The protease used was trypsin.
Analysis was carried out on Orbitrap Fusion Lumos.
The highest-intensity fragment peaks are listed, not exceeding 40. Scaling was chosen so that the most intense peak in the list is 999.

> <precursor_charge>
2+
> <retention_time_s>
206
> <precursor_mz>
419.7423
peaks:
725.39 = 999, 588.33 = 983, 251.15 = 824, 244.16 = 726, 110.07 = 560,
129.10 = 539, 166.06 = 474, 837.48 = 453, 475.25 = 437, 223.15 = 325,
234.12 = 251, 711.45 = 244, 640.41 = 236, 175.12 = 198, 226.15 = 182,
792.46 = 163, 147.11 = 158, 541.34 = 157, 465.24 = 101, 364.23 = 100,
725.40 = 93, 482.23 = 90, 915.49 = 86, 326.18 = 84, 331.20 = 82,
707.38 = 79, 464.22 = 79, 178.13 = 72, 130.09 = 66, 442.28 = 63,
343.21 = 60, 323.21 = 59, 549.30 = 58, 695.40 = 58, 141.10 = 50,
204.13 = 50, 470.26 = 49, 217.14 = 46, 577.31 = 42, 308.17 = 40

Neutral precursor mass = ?
837.470 Da, calculated as (m/z − 1.00728) × 2.

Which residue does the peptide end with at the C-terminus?
Lysine, i.e. K.

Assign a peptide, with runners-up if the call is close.
IHLGSSPK
Confidence: very high, 99%
Lower-ranked matches: none

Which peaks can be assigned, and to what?
110.07 [immonium H], 129.10 [y1-H2O], 130.09 [y1-NH3], 147.11 [y1], 223.15 [a2], 226.15 [y2-H2O], 244.16 [y2], 251.15 [b2], 308.17 [int(HLG)], 331.20 [y3], 364.23 [b3], 475.25 [y5], 577.31 [b6-H2O], 588.33 [y6], 707.38 [y7-H2O], 725.39 [y7]